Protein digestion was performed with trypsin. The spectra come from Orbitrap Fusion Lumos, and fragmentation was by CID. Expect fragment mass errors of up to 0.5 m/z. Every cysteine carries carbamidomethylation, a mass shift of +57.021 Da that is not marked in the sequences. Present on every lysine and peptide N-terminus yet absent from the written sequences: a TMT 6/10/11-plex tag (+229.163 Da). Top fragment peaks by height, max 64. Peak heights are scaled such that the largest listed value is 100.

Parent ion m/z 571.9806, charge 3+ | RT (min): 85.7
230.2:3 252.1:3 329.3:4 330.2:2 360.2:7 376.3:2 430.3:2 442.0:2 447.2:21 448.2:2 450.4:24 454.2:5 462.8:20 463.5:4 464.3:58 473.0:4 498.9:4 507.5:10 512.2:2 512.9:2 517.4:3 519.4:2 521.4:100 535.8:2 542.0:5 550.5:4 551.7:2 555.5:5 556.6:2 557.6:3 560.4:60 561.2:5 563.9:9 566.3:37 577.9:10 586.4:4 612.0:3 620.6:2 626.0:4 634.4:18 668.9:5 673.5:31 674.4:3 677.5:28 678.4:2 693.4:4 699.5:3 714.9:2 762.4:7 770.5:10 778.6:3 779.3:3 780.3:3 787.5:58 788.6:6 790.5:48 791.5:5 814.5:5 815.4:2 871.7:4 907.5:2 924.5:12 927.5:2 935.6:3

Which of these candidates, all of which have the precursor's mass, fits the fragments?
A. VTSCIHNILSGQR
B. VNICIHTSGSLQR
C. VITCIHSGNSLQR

A
The b and y ions that match come to 20 for A, 7 for B and 7 for C.

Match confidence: confident, 99%
Assigned peaks:
b1: 329.3
y3: 360.2
y4: 447.2
y4 iso1: 448.2
y8^2+ or y12^3+: 462.8
b6^2+: 464.3
b3: 517.4
y9^2+: 519.4
b7^2+: 521.4
y5: 560.4
y5 iso1: 561.2
parent-H2O^3+: 566.3
b8^2+: 577.9
b9^2+: 634.4
y6: 673.5
y6 iso1: 674.4
b4: 677.5
b4 iso1: 678.4
y12^2+: 693.4
b12^2+ or y7-NH3: 770.5
y7: 787.5
y7 iso1: 788.6
b5: 790.5
b5 iso1: 791.5
y8: 924.5
b6: 927.5